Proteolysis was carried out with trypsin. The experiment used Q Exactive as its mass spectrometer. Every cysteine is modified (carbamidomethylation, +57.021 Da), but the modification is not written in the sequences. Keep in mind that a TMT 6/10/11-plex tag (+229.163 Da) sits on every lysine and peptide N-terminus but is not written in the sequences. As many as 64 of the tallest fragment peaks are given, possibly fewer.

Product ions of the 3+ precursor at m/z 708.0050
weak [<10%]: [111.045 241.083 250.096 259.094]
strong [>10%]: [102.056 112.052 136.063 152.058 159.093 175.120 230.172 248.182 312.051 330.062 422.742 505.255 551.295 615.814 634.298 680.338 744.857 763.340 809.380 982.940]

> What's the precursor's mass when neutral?
First m/z − 1.00728, then × 3: 2120.993 Da.

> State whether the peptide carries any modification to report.
No.

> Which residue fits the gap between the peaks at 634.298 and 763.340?
The residue matching the gap of 129.042 is glutamate (E), residue mass 129.043.

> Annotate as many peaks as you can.
102.056  immonium E
159.093  immonium W
175.120  y1
230.172  whole tag
422.742  b5++
505.255  y4
551.295  b7++
615.814  b8++
634.298  y5
680.338  b9++
744.857  b10++
763.340  y6
809.380  b11++

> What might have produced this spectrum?
1) SLREEQEEEEEGSWR [99%]

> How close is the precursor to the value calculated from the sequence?
The expected m/z is 708.0011, making the error +5.6 ppm.

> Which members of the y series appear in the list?
y1, y4, y5 and y6.

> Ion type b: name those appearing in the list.
b5, b7, b8, b9, b10 and b11.